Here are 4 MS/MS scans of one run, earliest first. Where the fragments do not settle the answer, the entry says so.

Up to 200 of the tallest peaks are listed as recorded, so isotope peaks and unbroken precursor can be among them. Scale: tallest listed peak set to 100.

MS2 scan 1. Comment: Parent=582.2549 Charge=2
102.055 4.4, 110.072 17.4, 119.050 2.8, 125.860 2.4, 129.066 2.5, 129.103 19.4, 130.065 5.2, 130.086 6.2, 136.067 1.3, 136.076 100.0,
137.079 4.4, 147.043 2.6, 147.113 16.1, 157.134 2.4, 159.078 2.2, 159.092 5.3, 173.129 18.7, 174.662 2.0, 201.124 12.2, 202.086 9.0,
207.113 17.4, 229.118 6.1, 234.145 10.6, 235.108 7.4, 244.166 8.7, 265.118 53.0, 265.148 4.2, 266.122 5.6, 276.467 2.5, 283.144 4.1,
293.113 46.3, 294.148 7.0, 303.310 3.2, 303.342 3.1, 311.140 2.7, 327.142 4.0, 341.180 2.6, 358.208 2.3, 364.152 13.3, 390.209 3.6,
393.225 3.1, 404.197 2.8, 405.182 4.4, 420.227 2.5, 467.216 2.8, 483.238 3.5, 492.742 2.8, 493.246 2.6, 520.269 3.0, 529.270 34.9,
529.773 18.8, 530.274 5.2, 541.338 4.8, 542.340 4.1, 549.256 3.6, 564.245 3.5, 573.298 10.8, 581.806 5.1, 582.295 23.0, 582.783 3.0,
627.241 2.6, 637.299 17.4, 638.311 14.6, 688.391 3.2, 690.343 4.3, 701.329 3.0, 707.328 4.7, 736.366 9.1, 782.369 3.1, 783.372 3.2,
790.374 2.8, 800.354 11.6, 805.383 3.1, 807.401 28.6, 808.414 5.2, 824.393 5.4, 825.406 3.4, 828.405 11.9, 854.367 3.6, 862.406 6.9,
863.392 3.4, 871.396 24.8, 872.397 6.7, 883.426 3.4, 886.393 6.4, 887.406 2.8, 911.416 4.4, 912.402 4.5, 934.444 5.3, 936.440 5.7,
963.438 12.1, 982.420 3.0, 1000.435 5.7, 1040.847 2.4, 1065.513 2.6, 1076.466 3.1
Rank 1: YEAYSQQM[+15.9949]K
Reliability: 99%
Assigned peaks: E immonium = 102.055, y1-H2O = 129.103, y1-NH3 = 130.086, Y immonium = 136.076, Y immonium M+1 = 137.079, y1 = 147.113, int. AY-CO = 207.113, int. AY = 235.108, a2 = 265.118, a2 M+1 = 266.122, b2 = 293.113, y2 = 294.148, y3-CH4SO = 358.208, b3 = 364.152, y3-H2O = 404.197, y3-NH3 = 405.182, y5-CH4SO = 573.298, y5 = 637.299, y6-CH4SO = 736.366, y6 = 800.354, y7-CH4SO = 807.401, y7-NH3 = 854.367, y7 = 871.396, y7 M+1 = 872.397, y8-CH4SO = 936.440, y8-H2O = 982.420, y8 = 1000.435

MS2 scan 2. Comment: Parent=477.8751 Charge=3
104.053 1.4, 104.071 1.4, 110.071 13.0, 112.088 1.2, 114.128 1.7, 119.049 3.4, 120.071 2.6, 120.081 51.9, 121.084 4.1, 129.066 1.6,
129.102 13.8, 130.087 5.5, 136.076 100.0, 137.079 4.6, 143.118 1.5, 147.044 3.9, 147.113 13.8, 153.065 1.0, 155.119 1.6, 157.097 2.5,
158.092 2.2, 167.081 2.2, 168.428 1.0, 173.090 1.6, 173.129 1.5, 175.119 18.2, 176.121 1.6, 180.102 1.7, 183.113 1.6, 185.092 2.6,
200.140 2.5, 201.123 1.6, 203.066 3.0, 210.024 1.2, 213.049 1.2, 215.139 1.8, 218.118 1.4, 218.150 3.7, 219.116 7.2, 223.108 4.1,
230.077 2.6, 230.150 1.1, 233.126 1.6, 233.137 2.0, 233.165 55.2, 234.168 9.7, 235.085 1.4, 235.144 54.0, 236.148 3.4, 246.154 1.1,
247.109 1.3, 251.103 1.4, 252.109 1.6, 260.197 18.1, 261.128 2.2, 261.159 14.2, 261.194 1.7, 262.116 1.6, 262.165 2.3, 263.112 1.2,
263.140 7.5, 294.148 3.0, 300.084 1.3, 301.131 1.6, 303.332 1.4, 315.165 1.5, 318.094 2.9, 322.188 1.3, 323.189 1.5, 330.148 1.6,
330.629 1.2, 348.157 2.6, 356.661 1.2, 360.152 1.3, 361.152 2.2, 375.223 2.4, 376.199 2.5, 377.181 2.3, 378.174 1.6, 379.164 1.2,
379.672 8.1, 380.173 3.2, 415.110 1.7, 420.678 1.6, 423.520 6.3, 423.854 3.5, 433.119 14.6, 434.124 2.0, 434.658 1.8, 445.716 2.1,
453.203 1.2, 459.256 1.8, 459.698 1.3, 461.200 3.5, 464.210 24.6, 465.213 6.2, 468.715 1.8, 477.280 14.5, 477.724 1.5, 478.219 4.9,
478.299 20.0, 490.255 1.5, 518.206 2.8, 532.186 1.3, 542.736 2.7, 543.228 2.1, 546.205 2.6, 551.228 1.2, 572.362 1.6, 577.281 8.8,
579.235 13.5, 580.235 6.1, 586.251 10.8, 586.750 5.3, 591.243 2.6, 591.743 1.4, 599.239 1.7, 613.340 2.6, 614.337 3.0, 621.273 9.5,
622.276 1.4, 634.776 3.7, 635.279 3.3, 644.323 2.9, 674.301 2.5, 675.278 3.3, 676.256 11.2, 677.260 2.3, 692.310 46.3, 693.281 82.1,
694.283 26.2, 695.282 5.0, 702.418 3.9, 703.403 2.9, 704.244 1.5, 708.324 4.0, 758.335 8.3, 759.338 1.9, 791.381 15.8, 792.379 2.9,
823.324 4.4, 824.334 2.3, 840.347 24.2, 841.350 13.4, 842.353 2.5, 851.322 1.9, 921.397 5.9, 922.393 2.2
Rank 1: YPSYYHC[+57.0215]NTAR
Reliability: 99%
Assigned peaks: H immonium = 110.071, R-NH3 immonium = 112.088, Y immonium = 136.076, Y immonium M+1 = 137.079, y1-NH3 = 158.092, y1 = 175.119, y1 M+1 = 176.121, a2 = 233.126, y2 = 246.154, b3-H2O = 330.148, b3 = 348.157, y6²⁺ = 379.672, y6²⁺ M+1 = 380.173, y10³⁺ = 423.520, y10³⁺ M+1 = 423.854, y7²⁺ = 461.200, y8²⁺ = 542.736, int. SYYH = 551.228, y9²⁺ = 586.251, y9²⁺ M+1 = 586.750, y5 = 621.273, y5 M+1 = 622.276, y10²⁺ = 634.776, y10²⁺ M+1 = 635.279, y6 = 758.335, y6 M+1 = 759.338, y7 = 921.397, y7 M+1 = 922.393

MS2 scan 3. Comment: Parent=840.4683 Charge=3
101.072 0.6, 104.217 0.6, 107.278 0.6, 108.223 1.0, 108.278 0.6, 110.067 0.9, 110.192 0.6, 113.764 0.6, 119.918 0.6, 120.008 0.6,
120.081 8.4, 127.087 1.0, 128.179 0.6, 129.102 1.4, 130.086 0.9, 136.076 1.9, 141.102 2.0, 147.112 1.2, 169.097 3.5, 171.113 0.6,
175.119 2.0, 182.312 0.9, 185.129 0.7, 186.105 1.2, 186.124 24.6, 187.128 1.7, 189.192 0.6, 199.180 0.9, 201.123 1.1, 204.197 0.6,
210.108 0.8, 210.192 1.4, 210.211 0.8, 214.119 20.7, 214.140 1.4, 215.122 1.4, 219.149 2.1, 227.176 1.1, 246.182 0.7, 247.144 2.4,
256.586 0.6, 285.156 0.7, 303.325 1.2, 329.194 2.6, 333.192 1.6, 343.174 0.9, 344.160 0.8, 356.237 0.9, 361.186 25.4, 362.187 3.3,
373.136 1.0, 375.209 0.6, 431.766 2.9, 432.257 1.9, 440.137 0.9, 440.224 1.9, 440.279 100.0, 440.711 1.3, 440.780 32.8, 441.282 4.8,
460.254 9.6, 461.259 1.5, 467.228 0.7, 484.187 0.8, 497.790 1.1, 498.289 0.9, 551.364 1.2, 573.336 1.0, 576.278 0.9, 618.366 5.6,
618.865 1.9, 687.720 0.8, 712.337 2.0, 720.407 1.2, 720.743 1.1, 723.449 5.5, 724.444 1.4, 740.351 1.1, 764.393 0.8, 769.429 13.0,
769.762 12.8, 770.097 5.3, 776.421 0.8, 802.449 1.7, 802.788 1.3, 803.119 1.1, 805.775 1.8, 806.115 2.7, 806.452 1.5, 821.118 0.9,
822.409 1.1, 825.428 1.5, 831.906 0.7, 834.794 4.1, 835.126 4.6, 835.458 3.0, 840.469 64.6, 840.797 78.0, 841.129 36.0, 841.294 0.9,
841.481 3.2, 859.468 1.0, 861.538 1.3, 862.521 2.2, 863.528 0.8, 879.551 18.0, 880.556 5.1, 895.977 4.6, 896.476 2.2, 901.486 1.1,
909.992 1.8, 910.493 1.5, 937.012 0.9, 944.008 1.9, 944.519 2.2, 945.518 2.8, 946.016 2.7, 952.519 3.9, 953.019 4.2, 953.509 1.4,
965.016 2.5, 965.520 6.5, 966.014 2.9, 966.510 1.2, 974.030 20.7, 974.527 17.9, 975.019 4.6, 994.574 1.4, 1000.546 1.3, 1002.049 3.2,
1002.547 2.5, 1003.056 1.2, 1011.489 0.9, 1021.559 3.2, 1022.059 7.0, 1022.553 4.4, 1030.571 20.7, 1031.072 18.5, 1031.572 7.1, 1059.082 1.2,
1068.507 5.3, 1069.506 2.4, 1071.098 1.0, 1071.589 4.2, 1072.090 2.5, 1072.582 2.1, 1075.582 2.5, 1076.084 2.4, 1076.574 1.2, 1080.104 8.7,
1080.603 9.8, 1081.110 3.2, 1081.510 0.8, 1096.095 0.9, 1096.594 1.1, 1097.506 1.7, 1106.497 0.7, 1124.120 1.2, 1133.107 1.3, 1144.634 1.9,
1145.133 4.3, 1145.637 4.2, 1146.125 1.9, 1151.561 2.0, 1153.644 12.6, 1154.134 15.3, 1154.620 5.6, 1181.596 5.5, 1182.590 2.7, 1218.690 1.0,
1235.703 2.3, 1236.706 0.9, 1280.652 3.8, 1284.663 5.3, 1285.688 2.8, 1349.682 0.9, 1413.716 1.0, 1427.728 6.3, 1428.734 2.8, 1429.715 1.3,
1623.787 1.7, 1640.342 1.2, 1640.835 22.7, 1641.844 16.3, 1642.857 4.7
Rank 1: NVFVIGATNRPDQIDPAILRPGR
Reliability: 70%
Lower-ranked matches: NVFVIGATNRPDQIDPALLRPGR, probability 25%
Assigned peaks (first sequence): Q immonium = 101.072, F immonium = 120.081, int. PA-CO = 141.102, int. PA = 169.097, int. IG = 171.113, y1 = 175.119, int. AI = 185.129, a2 = 186.124, a2 M+1 = 187.128, int. IL-CO = 199.180, b2 = 214.119, b2 M+1 = 215.122, int. VF-CO = 219.149, int. IL = 227.176, int. VF = 247.144, y3 = 329.194, a3 = 333.192, b3-H2O = 343.174, b3-NH3 = 344.160, y6²⁺ = 356.237, b3 = 361.186, b3 M+1 = 362.187, y8-NH3²⁺ = 431.766, a4 = 432.257, y8²⁺ = 440.279, y8²⁺ M+1 = 440.780, y8²⁺ M+2 = 441.282, b4 = 460.254, b4 M+1 = 461.259, y9²⁺ = 497.790, y9²⁺ M+1 = 498.289, int. PAILR = 551.364, b5 = 573.336, y11²⁺ = 618.366, y11²⁺ M+1 = 618.865, y20³⁺ = 720.407, y20³⁺ M+1 = 720.743, y21³⁺ = 769.429, y21³⁺ M+1 = 769.762, y21³⁺ M+2 = 770.097, b8 = 802.449, precursor-NH3³⁺ = 834.794, precursor-NH3³⁺ M+1 = 835.126, precursor-NH3³⁺ M+2 = 835.458, precursor³⁺ = 840.469, precursor³⁺ M+1 = 840.797, precursor³⁺ M+2 = 841.129, y15²⁺ = 859.468, y8-NH3 = 862.521, y8-NH3 M+1 = 863.528, y8 = 879.551, y8 M+1 = 880.556, b17-H2O²⁺ = 895.977, b17-H2O²⁺ M+1 = 896.476, y16-NH3²⁺ = 901.486, y16²⁺ = 909.992, y16²⁺ M+1 = 910.493, y17-NH3²⁺ = 937.012, y17²⁺ = 945.518, y17²⁺ M+1 = 946.016, b18-H2O²⁺ = 952.519, b18-H2O²⁺ M+1 = 953.019, y18-H2O²⁺ = 965.016, y18-NH3²⁺ = 965.520, y18-NH3²⁺ M+1 = 966.014, y18-NH3²⁺ M+2 = 966.510, y18²⁺ = 974.030, y18²⁺ M+1 = 974.527, y9 = 994.574, y19-H2O²⁺ = 1021.559, y19-NH3²⁺ = 1022.059, y19-NH3²⁺ M+1 = 1022.553, y19²⁺ = 1030.571, y19²⁺ M+1 = 1031.072, y19²⁺ M+2 = 1031.572, y20-H2O²⁺ = 1071.098, y20-NH3²⁺ = 1071.589, y20-NH3²⁺ M+1 = 1072.090, y20²⁺ = 1080.104, y20²⁺ M+1 = 1080.603, y20²⁺ M+2 = 1081.110, b20²⁺ = 1096.095, b20²⁺ M+1 = 1096.594, b21²⁺ = 1144.634, y21-NH3²⁺ = 1145.133, y21-NH3²⁺ M+1 = 1145.637, y21²⁺ = 1153.644, y11-NH3 = 1218.690, y11 = 1235.703, y11 M+1 = 1236.706, b12 = 1284.663, b15-NH3 = 1623.787, b15 = 1640.835, b15 M+1 = 1641.844, b15 M+2 = 1642.857

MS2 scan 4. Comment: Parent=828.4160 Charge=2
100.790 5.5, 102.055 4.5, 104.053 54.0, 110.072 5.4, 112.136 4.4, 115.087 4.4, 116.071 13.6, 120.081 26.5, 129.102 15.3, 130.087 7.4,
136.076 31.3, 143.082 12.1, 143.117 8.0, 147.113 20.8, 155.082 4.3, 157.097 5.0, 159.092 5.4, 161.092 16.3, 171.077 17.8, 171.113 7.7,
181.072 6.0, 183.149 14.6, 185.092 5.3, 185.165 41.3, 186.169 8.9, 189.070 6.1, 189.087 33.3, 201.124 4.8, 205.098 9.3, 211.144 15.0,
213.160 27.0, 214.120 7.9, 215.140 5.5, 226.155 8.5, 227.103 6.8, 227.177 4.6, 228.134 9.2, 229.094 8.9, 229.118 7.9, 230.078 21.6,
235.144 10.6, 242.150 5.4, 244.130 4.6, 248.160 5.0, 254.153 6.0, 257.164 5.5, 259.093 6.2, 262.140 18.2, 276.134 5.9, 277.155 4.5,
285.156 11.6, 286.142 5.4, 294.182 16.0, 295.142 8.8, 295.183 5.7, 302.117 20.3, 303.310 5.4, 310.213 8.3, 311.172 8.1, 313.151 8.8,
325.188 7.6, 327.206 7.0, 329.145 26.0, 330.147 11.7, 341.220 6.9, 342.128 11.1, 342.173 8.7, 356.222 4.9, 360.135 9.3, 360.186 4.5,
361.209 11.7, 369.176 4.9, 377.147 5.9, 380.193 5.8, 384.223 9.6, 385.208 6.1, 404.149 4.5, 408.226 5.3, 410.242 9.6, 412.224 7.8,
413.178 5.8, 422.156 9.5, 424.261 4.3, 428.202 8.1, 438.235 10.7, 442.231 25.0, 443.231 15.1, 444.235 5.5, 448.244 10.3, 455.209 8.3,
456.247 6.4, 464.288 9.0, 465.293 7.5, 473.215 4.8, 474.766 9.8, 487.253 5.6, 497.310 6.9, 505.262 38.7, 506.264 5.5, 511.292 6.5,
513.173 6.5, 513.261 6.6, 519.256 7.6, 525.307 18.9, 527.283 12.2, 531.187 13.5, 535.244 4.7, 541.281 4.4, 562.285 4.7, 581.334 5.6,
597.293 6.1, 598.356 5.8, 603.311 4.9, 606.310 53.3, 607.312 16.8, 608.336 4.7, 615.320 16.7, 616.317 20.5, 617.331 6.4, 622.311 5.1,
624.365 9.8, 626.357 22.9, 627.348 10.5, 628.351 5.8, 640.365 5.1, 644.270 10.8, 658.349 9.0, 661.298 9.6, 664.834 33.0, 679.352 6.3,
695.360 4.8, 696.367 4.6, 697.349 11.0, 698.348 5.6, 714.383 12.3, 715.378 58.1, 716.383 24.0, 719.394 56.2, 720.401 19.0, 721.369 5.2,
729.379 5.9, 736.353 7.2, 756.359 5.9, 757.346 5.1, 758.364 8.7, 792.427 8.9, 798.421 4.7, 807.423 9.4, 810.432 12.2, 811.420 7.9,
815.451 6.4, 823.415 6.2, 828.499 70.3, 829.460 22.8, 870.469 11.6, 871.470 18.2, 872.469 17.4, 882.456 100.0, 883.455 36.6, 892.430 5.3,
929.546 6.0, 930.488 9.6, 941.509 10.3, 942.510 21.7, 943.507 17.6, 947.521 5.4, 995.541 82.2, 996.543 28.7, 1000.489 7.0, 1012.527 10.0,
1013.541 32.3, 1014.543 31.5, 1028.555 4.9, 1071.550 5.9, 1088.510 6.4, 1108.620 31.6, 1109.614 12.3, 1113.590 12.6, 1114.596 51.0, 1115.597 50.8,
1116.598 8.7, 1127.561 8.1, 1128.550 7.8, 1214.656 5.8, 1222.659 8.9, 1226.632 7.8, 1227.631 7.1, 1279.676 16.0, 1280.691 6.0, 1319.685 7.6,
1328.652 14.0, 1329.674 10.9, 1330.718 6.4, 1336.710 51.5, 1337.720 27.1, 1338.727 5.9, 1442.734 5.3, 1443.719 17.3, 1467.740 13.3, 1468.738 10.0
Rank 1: STMGGNLLYLTGSVDK
Reliability: 70%
Lower-ranked matches: STMGGNILYLTGSVDK, probability 25%
Assigned peaks (first sequence): M immonium = 104.053, y1-H2O = 129.102, y1-NH3 = 130.087, Y immonium = 136.076, y1 = 147.113, a2 = 161.092, b2-H2O = 171.077, int. MG = 189.070, b2 = 189.087, int. LT = 215.140, int. LL = 227.177, int. NL = 228.134, int. GGN = 229.094, y2-H2O = 244.130, y2 = 262.140, int. LY = 277.155, int. GNL = 285.156, b3-H2O = 302.117, int. NLL = 341.220, int. MGGN = 360.135, y3 = 361.209, b4 = 377.147, y4 = 448.244, y5-H2O = 487.253, y5 = 505.262, y5 M+1 = 506.264, b6-NH3 = 531.187, y6 = 606.310, y6 M+1 = 607.312, b7-NH3 = 644.270, b7 = 661.298, y7 = 719.394, y7 M+1 = 720.401, y8 = 882.456, y8 M+1 = 883.455, y9 = 995.541, y9 M+1 = 996.543, y10 = 1108.620, y11 = 1222.659, y13-NH3 = 1319.685, y13 = 1336.710, y13 M+1 = 1337.720, y13 M+2 = 1338.727, y14 = 1467.740, y14 M+1 = 1468.738

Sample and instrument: Enzyme used for proteolysis: trypsin. The method of fragmentation was HCD.